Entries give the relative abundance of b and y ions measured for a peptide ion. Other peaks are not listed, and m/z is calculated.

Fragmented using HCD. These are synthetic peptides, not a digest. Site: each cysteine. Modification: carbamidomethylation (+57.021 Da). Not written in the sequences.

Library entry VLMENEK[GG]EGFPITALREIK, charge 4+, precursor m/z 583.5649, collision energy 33
<pre>
- 147.113|320 <y1>
- 213.160|500 <b2>
- 260.197|250 <y2>
- 415.758|100 <y7(2+)>
- 520.827|999 <y9(2+)>
- 545.341|60 <y4>
- 620.339|90 <y15(3+)>
- 622.872|340 <y11(2+)>
- 658.425|140 <y5>
- 663.353|90 <y16(3+)>
- 687.393|300 <y12(2+)>
- 691.354|90 <b17(3+)>
- 707.033|320 <y17(3+)>
- 729.462|250 <y6>
- 808.462|260 <y13(2+)>
- 830.509|939 <y7>
- 872.983|90 <y14(2+)>
- 930.005|310 <y15(2+)>
- 943.594|210 <y8>
- 994.526|190 <y16(2+)>
- 1040.646|490 <y9>
</pre>

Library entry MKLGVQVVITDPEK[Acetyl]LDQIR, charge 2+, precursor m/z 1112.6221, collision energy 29
<pre>
- 175.119|40 <y1>
- 260.143|60 <b2>
- 373.227|100 <b3>
- 416.262|130 <y3>
- 529.317|170 <b5>
- 531.289|60 <y4>
- 657.375|100 <b6>
- 756.444|220 <b7>
- 855.512|170 <b8>
- 968.596|100 <b9>
- 1040.573|999 <y8>
- 1155.600|120 <y9>
- 1184.671|210 <b11>
- 1256.648|350 <y10>
- 1369.732|340 <y11>
- 1468.801|310 <y12>
- 1567.869|60 <y13>
- 1695.928|50 <y14>
</pre>

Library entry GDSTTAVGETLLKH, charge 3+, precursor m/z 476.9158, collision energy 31
<pre>
- 156.077|999 <y1>
- 173.056|559 <b2>
- 255.674|70 <y4(2+)>
- 260.088|110 <b3>
- 284.172|300 <y2>
- 306.197|220 <y5(2+)>
- 370.719|40 <y6(2+)>
- 397.256|310 <y3>
- 399.229|390 <y7(2+)>
- 448.764|629 <y8(2+)>
- 484.282|509 <y9(2+)>
- 510.340|180 <y4>
- 534.806|709 <y10(2+)>
- 585.330|220 <y11(2+)>
- 611.388|280 <y5>
- 628.846|250 <y12(2+)>
- 740.430|110 <y6>
- 797.452|939 <y7>
- 896.520|360 <y8>
- 967.557|140 <y9>
- 1068.605|40 <y10>
</pre>

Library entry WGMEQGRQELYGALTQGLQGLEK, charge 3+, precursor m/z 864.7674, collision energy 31
<pre>
- 147.113|240 <y1>
- 244.108|400 <b2>
- 276.155|180 <y2>
- 375.149|90 <b3>
- 389.239|80 <y3>
- 436.745|60 <y8(2+)>
- 446.261|529 <y4>
- 504.191|60 <b4>
- 551.740|320 <b9(2+)>
- 574.320|290 <y5>
- 608.282|300 <b10(2+)>
- 687.404|150 <y6>
- 689.814|80 <b11(2+)>
- 718.325|200 <b12(2+)>
- 744.425|999 <y7>
- 753.843|220 <b13(2+)>
- 810.385|80 <b14(2+)>
- 845.372|70 <b7>
- 860.909|50 <b15(2+)>
- 872.484|370 <y8>
- 953.449|60 <b17(2+)>
- 973.531|929 <y9>
- 981.026|130 <y18(2+)>
- 1045.055|70 <y19(2+)>
- 1086.615|340 <y10>
- 1102.474|340 <b9>
- 1109.577|110 <y20(2+)>
- 1157.652|130 <y11>
- 1175.097|80 <y21(2+)>
- 1203.608|240 <y22(2+)>
- 1214.674|420 <y12>
- 1377.737|180 <y13>
- 1435.642|70 <b12>
- 1506.679|130 <b13>
</pre>

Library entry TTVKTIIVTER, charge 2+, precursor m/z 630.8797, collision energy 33
<pre>
- 175.119|130 <y1>
- 203.103|190 <b2>
- 304.162|10 <y2>
- 405.209|80 <y3>
- 430.266|20 <b4>
- 480.298|190 <y8(2+)>
- 504.278|120 <y4>
- 529.832|70 <y9(2+)>
- 531.314|80 <b5>
- 580.356|50 <y10(2+)>
- 617.362|310 <y5>
- 644.398|20 <b6>
- 730.446|360 <y6>
- 831.493|999 <y7>
- 959.588|470 <y8>
- 1058.657|170 <y9>
</pre>

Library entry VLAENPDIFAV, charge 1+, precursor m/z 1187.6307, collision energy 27
<pre>
- 213.160|90 <b2>
- 284.197|100 <b3>
- 336.192|30 <y3>
- 413.239|140 <b4>
- 527.282|420 <b5>
- 624.335|80 <b6>
- 661.356|999 <y6>
- 739.362|450 <b7>
- 775.398|120 <y7>
- 852.446|629 <b8>
- 975.478|30 <y9>
- 999.515|280 <b9>
- 1070.552|200 <b10>
</pre>

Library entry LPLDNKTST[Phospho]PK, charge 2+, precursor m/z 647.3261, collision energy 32
<pre>
- 147.113|270 <y1>
- 211.144|390 <b2>
- 244.166|789 <y2>
- 439.255|160 <b4>
- 553.298|80 <b5>
- 590.784|999 <y10(2+)>
- 681.393|250 <b6>
- 855.397|80 <y7>
- 970.424|280 <y8>
- 1083.508|200 <y9>
</pre>

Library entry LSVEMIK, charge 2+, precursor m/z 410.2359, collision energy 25
<pre>
- 147.113|60 <y1>
- 201.123|230 <b2>
- 260.197|60 <y2>
- 310.178|30 <y5(2+)>
- 391.237|80 <y3>
- 520.280|160 <y4>
- 560.275|30 <b5>
- 619.348|599 <y5>
- 706.380|999 <y6>
</pre>

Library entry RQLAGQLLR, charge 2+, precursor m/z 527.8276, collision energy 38
<pre>
- 175.119|999 <y1>
- 327.688|326 <b6(2+)>
- 469.288|195 <b4>
- 526.310|217 <b5>
- 654.368|662 <b6>
- 657.404|304 <y6>
- 767.452|576 <b7>
- 770.488|402 <y7>
- 880.536|271 <b8>
- 898.547|543 <y8>
</pre>

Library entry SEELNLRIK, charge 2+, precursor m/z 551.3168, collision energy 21
<pre>
- 147.113|200 <y1>
- 217.082|569 <b2>
- 260.197|140 <y2>
- 346.124|549 <b3>
- 378.758|100 <y6(2+)>
- 416.298|200 <y3>
- 421.722|50 <b7(2+)>
- 443.279|999 <y7(2+)>
- 459.209|130 <b4>
- 507.801|190 <y8(2+)>
- 529.382|160 <y4>
- 573.251|100 <b5>
- 643.425|599 <y5>
- 686.336|40 <b6>
- 756.509|509 <y6>
- 885.552|609 <y7>
- 955.521|310 <b8>
</pre>

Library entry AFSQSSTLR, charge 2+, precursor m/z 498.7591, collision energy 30
<pre>
- 175.119|60 <y1>
- 219.113|230 <b2>
- 288.203|30 <y2>
- 306.145|40 <b3>
- 346.190|20 <y6(2+)>
- 389.251|30 <y3>
- 389.706|20 <y7(2+)>
- 463.241|20 <y8(2+)>
- 476.283|130 <y4>
- 563.315|509 <y5>
- 691.373|220 <y6>
- 778.405|999 <y7>
- 925.474|20 <y8>
</pre>

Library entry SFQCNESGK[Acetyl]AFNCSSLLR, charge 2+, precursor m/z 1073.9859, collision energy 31
<pre>
- 175.119|200 <y1>
- 235.108|50 <b2>
- 288.203|80 <y2>
- 363.166|150 <b3>
- 488.319|60 <y4>
- 575.351|220 <y5>
- 735.382|90 <y6>
- 766.282|50 <b6>
- 849.425|390 <y7>
- 996.493|569 <y8>
- 1067.530|999 <y9>
- 1237.636|140 <y10>
- 1294.657|529 <y11>
- 1381.689|699 <y12>
- 1510.732|190 <y13>
- 1624.775|190 <y14>
- 1784.805|90 <y15>
</pre>

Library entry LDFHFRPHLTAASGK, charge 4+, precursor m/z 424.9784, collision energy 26
<pre>
- 147.113|90 <y1>
- 204.134|40 <y2>
- 229.118|60 <b2>
- 291.166|70 <y3>
- 324.190|10 <y7(2+)>
- 350.847|10 <b8(3+)>
- 362.203|70 <y4>
- 376.187|40 <b3>
- 422.224|40 <b10(3+)>
- 433.241|110 <y5>
- 441.246|290 <y9(2+)>
- 445.903|10 <b11(3+)>
- 490.265|380 <y13(3+)>
- 519.296|30 <y10(2+)>
- 525.767|200 <b8(2+)>
- 528.607|999 <y14(3+)>
- 534.288|100 <y6>
- 582.309|30 <b9(2+)>
- 592.830|180 <y11(2+)>
- 632.833|20 <b10(2+)>
- 647.372|20 <y7>
- 661.360|60 <y12(2+)>
- 668.352|30 <b11(2+)>
- 703.870|20 <b12(2+)>
</pre>

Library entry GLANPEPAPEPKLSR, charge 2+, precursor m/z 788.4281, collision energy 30
<pre>
- 171.113|150 <b2>
- 175.119|50 <y1>
- 242.150|140 <b3>
- 262.151|20 <y2>
- 356.193|140 <b4>
- 375.235|20 <y3>
- 413.743|40 <y7(2+)>
- 453.246|20 <b5>
- 497.788|360 <y9(2+)>
- 562.309|20 <y10(2+)>
- 582.288|150 <b6>
- 600.383|150 <y5>
- 610.835|579 <y11(2+)>
- 667.857|170 <y12(2+)>
- 703.375|80 <y13(2+)>
- 750.378|40 <b8>
- 826.478|250 <y7>
- 897.515|50 <y8>
- 976.473|20 <b10>
- 994.568|999 <y9>
- 1123.611|90 <y10>
- 1220.663|519 <y11>
</pre>